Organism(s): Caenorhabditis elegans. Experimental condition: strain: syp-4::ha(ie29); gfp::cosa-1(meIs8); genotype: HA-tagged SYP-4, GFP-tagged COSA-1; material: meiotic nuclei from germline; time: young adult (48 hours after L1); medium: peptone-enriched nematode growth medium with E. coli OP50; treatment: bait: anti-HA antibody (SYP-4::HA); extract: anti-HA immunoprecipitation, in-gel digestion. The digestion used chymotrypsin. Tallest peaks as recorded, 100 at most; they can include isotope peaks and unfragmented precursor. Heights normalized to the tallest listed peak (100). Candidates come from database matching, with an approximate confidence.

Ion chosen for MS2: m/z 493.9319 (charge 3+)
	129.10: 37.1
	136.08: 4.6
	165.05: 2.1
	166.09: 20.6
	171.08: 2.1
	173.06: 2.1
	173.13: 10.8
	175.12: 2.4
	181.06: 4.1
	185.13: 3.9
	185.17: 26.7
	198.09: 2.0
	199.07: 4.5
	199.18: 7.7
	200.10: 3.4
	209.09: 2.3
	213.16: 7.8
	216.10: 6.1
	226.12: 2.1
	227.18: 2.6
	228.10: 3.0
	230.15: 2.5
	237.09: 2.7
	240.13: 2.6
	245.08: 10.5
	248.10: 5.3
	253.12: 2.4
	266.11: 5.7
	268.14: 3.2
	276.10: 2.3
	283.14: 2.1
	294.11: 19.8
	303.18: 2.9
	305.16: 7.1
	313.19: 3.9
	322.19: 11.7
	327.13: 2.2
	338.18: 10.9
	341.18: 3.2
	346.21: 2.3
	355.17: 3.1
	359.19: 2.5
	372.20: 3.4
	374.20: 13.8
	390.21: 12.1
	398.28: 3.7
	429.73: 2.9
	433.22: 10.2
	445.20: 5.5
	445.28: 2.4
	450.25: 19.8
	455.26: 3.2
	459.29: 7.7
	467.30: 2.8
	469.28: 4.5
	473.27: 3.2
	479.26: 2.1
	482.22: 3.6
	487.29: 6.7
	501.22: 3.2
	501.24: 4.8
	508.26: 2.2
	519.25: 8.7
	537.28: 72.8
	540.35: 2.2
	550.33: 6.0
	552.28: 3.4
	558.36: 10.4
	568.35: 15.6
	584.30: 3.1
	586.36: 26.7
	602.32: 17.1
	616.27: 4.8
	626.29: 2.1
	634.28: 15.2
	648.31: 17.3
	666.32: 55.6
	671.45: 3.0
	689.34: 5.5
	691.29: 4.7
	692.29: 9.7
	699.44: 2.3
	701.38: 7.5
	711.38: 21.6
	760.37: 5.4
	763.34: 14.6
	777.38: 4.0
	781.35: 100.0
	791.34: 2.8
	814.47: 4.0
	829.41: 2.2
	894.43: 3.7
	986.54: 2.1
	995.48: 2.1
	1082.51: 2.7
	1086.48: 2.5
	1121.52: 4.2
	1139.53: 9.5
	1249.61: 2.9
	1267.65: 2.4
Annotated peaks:
y1 +F: 166.09
y2 +R: 322.19
y3 +Q: 450.25
y4 +S: 537.28
y5 +E: 666.32
y6 +D: 781.35
y7 +I: 894.43
y8 +T: 995.48
y9 +S: 1082.51
y10 +G: 1139.53
b2 +IV: 213.16
b4 +KG: 398.28
b6 +ST: 586.36
b7 +I: 699.44
b8 +D: 814.47
y2-17: 305.16
y3-17: 433.22
y5-18: 648.31
y6-18: 763.34
y10-18: 1121.52
y11-18: 1249.61
b5-18: 467.30
b6-18: 568.35
a2: 185.17
a6: 558.36
a7: 671.45
SQ-18 internal: 198.09
SQ internal: 216.10
DE internal: 245.08
GSTI internal: 359.19
SQR internal: 372.20
KGST internal: 374.20
ESQR internal: 501.24
Interpretation: IVKGSTIDESQRF 99%
Modifications: none
Molecular formula: C64H106N18O22
Precursor mass error: +0.7 ppm
Bonds covered: 11 of 12
Species: Caenorhabditis elegans
Stretches of unproven order: I1-V2